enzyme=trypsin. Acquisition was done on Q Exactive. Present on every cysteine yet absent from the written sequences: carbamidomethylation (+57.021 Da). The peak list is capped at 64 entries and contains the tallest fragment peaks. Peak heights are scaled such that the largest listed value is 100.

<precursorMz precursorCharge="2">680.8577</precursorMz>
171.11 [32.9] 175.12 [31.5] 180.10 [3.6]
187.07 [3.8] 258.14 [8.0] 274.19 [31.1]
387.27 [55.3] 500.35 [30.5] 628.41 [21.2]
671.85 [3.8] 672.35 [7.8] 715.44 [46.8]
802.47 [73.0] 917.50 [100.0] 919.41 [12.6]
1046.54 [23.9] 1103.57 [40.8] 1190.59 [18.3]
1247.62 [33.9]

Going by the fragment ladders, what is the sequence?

Given a precursor m/z of 680.8577 and a charge of 2+, the neutral mass equals 1359.701 Da.

Series: y; read from: C-terminus; start: water plus a proton (19.018):
y1 175.12: +156.10 = R
y2 274.19: +99.07 = V
y3 387.27: +113.08 = L/I
y4 500.35: +113.08 = L/I
y5 628.41: +128.06 = Q
y6 715.44: +87.03 = S
y7 802.47: +87.03 = S
y8 917.50: +115.03 = D
y9 1046.54: +129.04 = E
y10 1103.57: +57.03 = G
y11 1190.59: +87.02 = S
y12 1247.62: +57.03 = G
The gap from the last y ion to the whole peptide (MH+) is 113.09, which corresponds to L/I

Stepping through the b ions from the N-terminus, beginning from a proton (1.007):
b2 171.11: +170.10 = possibly A + V, or G + L/I
b3 258.14: +87.03 = S

Spectrum assigned to LGSGEDSSQIIVR (calc. 1359.699 Da). The mass differences alone cannot distinguish L from I.

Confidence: confident
Annotation: 175.12 y1, 274.19 y2, 387.27 y3, 500.35 y4, 628.41 y5, 715.44 y6, 802.47 y7, 917.50 y8, 1046.54 y9, 1103.57 y10, 1190.59 y11, 1247.62 y12, 171.11 b2, 258.14 b3, 671.85 prec-H2O 2+, 187.07 int. GE